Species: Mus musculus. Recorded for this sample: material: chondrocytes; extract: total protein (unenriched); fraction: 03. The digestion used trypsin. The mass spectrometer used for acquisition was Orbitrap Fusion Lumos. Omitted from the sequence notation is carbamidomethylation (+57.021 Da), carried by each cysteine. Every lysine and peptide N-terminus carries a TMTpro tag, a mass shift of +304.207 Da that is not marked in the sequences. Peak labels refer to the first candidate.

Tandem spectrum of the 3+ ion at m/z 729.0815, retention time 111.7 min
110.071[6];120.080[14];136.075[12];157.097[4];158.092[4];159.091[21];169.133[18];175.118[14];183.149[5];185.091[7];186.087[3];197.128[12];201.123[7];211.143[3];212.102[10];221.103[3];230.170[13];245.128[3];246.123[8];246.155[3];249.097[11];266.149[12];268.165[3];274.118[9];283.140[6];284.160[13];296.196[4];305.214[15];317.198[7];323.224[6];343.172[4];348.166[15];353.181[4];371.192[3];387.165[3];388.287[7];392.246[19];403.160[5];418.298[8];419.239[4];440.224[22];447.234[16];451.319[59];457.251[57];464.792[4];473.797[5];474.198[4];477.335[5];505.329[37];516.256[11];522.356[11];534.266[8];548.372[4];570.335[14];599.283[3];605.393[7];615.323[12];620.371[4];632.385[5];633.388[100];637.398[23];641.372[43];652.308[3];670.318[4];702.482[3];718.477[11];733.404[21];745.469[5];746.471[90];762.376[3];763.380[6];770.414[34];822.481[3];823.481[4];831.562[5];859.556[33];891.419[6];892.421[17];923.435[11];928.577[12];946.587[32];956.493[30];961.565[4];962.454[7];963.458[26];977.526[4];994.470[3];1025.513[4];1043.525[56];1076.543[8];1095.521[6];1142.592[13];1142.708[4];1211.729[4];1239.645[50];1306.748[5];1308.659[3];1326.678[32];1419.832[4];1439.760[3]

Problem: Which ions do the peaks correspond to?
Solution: 633.388: b3 | 746.471: b4 | 457.251: y4 | 1043.525: y9 | 1239.645: y11 | 641.372: y6 | 505.329: b2 | 770.414: y7 | 859.556: b5 | 1326.678: y12 | 946.587: b6 | 956.493: y8 | 440.224: y4-NH3 | 159.091: imm W | 392.246: b1 | 169.133: int. PV-CO | 305.214: intact tag | 175.118: y1 | 570.335: y5 | 1142.592: y10 | 284.160: int. SPV | 928.577: b6-H2O | 266.149: int. SPV-H2O | 197.128: int. PV | 718.477: a4 | 212.102: int. PN | 274.118: int. SW | 246.123: int. SW-CO | 605.393: a3 | 185.091: int. SP | 201.123: int. IS | 283.140: int. PNA | 477.335: a2 | 831.562: a5 | 183.149: int. IP-CO | 403.160: int. SWE | 157.097: int. SP-CO | 474.198: int. SWEA | 1211.729: b9-H2O | 670.318: int. PVSWEA | 343.172: y3-NH3 | 1025.513: y9-H2O | 1142.708: b8 | 158.092: y1-NH3 | 211.143: int. IP | 387.165: int. WEA | 599.283: int. PVSWE | 1308.659: y12-H2O | 186.087: int. NA | 1439.760: y13 | 371.192: int. SPVS | 246.155: y2

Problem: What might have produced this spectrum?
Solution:
  SIQLISPVSWEAIPNAR, confident

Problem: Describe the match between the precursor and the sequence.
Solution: m/z calculated: 729.0815. Resulting error: 0.0 ppm.

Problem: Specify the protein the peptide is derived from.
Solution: Cleavage and polyadenylation specificity factor subunit 1 (Cpsf1, Q9EPU4), residues 1073 to 1089.

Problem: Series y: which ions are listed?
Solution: y1, y2, y4, y5, y6, y7, y8, y9, y10, y11, y12 and y13.